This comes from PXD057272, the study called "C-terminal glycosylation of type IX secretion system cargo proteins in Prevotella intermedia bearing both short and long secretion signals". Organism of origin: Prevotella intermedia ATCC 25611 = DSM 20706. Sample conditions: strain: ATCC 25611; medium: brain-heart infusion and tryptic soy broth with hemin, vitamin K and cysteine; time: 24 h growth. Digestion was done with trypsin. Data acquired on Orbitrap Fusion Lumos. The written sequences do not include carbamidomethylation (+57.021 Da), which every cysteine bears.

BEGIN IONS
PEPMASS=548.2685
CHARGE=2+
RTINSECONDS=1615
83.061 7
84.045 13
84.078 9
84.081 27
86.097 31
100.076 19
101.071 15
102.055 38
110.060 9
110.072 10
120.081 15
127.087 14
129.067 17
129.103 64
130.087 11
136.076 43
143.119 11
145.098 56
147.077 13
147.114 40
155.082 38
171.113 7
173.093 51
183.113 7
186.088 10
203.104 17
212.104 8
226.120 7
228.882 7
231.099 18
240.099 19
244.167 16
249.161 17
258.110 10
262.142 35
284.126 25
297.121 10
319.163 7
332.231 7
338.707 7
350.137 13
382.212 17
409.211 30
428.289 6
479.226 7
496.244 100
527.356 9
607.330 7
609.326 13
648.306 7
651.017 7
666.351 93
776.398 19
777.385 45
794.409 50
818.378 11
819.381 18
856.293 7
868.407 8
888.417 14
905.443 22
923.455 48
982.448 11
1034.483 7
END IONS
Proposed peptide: ATEQGISFDK (0.99)
Modifications: none
Calculated mass: 1094.5244 Da
Mass error: -1.8 ppm
Matched intensity: 73%
Backbone bonds with an ion: 8 of 9
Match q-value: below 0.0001
Precursor neutral mass: 1094.522 Da
Residues the ladder does not order: A1-T2
Annotation:
Imm-E-H2O: 84.05
Imm-K-NH3: 84.08
Imm-L/I: 86.10
Imm-Q: 101.07
Imm-E: 102.06
Imm-F: 120.08
y1-H2O: 129.10
y1-NH3: 130.09
int. GI-CO: 143.12
a2: 145.10
y1: 147.11
b2-H2O: 155.08
int. GI: 171.11
b2: 173.09
int. QG: 186.09
int. TE-CO: 203.10
int. TE: 231.10
int. EQ-H2O: 240.10
int. EQ: 258.11
y2: 262.14
b3-H2O: 284.13
int. SFD: 350.14
y3: 409.21
y4: 496.24
y5: 609.33
y6: 666.35
y7-H2O: 776.40
y7-NH3: 777.39
y7: 794.41
y8-H2O: 905.44
y8: 923.46
Probably mixed in: KLSVVM(ox)VYEEDGKK (3+, m/z 547.62): y3 332.23, b4 428.29, b5 527.36, y7 868.41